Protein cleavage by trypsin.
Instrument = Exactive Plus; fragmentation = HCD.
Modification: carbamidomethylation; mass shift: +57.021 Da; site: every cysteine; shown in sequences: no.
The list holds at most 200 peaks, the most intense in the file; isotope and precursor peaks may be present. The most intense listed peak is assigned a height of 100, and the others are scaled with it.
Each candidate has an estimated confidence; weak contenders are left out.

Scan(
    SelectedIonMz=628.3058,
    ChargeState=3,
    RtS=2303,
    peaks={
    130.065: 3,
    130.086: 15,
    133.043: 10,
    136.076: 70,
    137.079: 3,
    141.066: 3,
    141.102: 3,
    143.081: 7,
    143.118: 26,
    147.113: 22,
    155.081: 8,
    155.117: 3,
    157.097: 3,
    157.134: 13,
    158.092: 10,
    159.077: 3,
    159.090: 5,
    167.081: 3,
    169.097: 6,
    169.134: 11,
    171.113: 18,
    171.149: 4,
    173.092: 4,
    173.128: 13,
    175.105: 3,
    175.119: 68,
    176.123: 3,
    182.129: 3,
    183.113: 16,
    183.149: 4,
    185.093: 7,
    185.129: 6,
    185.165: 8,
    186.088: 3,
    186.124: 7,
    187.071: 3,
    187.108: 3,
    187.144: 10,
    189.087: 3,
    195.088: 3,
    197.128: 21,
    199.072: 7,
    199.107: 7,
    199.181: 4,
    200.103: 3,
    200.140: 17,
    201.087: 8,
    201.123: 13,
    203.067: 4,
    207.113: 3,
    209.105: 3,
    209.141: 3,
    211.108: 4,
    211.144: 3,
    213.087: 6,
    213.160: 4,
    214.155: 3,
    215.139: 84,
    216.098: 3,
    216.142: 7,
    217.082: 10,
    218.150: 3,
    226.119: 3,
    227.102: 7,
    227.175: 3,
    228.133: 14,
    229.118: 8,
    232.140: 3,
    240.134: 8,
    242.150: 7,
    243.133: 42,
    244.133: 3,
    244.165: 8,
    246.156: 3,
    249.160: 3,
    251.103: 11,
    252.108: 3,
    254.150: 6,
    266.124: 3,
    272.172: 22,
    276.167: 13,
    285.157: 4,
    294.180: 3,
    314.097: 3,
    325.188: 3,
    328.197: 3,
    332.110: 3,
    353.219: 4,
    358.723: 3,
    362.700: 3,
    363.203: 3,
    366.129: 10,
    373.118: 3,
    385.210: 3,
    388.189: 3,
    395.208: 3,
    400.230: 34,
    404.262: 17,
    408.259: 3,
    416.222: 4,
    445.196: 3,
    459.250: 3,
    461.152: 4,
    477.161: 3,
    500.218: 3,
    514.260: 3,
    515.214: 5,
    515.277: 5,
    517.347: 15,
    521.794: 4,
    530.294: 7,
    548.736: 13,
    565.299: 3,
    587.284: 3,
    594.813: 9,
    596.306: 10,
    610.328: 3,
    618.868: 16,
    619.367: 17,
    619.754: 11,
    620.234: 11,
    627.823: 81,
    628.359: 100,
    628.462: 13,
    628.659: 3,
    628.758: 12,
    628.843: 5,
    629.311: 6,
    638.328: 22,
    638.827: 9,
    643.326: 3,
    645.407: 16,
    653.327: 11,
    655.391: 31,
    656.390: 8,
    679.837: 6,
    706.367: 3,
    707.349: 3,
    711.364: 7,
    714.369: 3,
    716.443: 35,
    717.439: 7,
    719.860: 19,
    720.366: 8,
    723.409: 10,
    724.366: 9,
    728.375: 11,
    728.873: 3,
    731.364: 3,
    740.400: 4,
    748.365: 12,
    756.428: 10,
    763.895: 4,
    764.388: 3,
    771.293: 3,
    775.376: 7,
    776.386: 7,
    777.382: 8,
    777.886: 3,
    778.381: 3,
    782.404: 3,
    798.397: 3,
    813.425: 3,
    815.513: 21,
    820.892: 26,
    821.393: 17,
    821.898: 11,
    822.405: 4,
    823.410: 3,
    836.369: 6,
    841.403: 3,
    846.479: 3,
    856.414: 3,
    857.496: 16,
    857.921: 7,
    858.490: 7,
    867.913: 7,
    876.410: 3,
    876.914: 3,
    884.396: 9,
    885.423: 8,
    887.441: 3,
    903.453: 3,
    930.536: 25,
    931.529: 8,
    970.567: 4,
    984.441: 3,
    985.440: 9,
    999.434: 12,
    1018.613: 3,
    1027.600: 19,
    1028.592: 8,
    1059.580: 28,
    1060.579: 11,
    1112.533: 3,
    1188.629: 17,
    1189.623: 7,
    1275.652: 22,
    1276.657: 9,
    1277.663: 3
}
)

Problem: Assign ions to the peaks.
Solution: imm(Y) (136.076), imm(Y) isotope (137.079), internal VA-CO (143.118), y1-NH3 (158.092), internal VA (171.113), y1 (175.119), y1 isotope (176.123), internal ES-CO (189.087), internal ES-H2O (199.072), internal AQ (200.103), internal SD (203.067), internal QL-CO (214.155), a2 (215.139), a2 isotope (216.142), internal ES (217.082), internal QL (242.150), b2 (243.133), internal YS (251.103), internal YS isotope (252.108), y2 (276.167), internal ESD-H2O (314.097), internal ESD (332.110), y6++ (358.723), internal SDY (366.129), y3 (404.262), y7++ (408.259), b4 (445.196), internal SEED (461.152), y4 (517.347), y9++ (530.294), y10++ (594.813), y11++ (638.328), y11++ isotope (638.827), y5 (645.407), y6 (716.443), y12++ (719.860), y12++ isotope (720.366), y13++ (777.382), y13++ isotope (777.886), y7 (815.513), y14++ (820.892), y14++ isotope (821.393), y14++ 2nd isotope (821.898), y14++ 3rd isotope (822.405), y15-H2O++ (876.410), y15-NH3++ (876.914), y15++ (885.423), y8 (930.536), y9 (1059.580), y9 isotope (1060.579), y10 (1188.629), y10 isotope (1189.623), y11 (1275.652), y11 isotope (1276.657), y11 2nd isotope (1277.663)

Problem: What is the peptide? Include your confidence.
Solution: LESDYSEEDVAQLKTR
Match probability: 99%

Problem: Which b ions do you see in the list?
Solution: b2 and b4.

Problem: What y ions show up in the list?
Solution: y1, y2, y3, y4, y5, y6, y7, y8, y9, y10, y11, y12, y13, y14 and y15.